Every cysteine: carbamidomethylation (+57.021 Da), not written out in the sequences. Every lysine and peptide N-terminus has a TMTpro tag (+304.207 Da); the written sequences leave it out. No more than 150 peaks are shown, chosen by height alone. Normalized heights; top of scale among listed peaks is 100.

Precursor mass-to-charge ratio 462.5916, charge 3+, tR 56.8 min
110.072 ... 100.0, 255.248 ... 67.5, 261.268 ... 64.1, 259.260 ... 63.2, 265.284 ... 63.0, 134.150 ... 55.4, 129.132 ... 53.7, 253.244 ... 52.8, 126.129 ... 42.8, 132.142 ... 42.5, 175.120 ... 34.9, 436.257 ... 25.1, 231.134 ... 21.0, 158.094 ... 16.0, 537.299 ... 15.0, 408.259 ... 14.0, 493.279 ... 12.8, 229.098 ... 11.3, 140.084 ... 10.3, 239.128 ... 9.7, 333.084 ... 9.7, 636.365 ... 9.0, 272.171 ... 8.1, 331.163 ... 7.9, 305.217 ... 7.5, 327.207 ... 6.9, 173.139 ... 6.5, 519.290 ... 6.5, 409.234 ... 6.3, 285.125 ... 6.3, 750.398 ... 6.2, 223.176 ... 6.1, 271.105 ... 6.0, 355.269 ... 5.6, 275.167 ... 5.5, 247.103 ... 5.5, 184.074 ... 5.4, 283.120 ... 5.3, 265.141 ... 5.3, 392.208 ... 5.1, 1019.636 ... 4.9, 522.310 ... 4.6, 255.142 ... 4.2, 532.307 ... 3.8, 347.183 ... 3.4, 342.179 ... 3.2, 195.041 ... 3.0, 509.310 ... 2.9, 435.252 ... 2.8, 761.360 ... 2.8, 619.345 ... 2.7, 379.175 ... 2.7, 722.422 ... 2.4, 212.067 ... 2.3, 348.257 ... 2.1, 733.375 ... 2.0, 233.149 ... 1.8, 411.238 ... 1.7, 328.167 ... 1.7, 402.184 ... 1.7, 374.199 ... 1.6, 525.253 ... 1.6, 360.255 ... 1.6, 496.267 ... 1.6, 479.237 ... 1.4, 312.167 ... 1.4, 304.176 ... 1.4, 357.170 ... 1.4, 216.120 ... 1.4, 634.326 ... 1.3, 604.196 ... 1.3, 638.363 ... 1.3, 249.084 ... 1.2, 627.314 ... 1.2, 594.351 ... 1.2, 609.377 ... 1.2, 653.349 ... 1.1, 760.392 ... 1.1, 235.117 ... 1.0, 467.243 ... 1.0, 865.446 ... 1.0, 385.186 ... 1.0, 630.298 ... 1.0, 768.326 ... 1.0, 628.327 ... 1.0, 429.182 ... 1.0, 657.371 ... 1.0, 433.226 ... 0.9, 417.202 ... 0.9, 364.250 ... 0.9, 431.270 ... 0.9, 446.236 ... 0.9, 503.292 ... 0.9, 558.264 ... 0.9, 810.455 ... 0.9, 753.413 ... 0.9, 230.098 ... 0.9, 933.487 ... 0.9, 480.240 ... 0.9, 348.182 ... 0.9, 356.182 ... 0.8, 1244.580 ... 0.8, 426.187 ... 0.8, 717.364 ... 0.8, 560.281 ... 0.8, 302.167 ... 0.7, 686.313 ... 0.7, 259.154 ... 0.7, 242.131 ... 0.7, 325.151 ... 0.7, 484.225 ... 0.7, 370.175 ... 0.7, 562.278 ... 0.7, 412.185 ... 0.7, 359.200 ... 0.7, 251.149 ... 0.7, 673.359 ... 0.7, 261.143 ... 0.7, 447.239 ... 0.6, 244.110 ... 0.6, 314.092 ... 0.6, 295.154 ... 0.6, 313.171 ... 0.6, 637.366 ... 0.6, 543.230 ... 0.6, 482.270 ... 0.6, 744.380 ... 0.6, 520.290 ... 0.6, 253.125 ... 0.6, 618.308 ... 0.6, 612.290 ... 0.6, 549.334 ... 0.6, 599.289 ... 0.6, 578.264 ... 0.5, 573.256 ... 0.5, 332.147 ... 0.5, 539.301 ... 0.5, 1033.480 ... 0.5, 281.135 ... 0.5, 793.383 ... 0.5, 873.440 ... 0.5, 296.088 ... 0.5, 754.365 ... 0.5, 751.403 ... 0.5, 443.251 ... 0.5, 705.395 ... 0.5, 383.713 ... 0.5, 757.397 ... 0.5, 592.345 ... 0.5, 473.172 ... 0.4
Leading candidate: MTVNNLHPR - 99%
Explained intensity: 45%; Bond coverage: 7 of 8; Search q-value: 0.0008; Neutral mass: 1384.753 Da; Residues the ladder does not order: none
Marked peaks:
m/z 175.120: y1
m/z 272.171: y2
m/z 409.234: y3
m/z 522.310: y4
m/z 750.398: y6
m/z 436.257: b1
m/z 537.299: b2
m/z 636.365: b3
m/z 158.094: y1-NH3
m/z 255.142: y2-NH3
m/z 392.208: y3-NH3
m/z 933.487: y8-NH3
m/z 467.243: y8-NH3^2
m/z 519.290: b2-H2O
m/z 733.375: b4-NH3
m/z 408.259: a1
m/z 509.310: a2
m/z 342.179: internal-NNL
m/z 479.237: internal-NNLH
m/z 110.072: H immonium
m/z 126.129: tag reporter
m/z 129.132: tag reporter
m/z 132.142: tag reporter
m/z 134.150: tag reporter
m/z 480.240: internal-NNLH isotope
m/z 520.290: b2-H2O isotope
m/z 637.366: b3 isotope
m/z 751.403: y6 isotope

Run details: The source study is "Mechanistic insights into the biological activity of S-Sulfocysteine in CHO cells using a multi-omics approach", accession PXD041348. Species of origin: Cricetulus griseus. Experimental condition: run type: fraction series; strain: CHO-K1 GS; material: cells; extract: tryptic peptides, high pH reversed-phase fraction; fraction: fraction 3. The sample was digested using trypsin. Instrument | timsTOF Pro.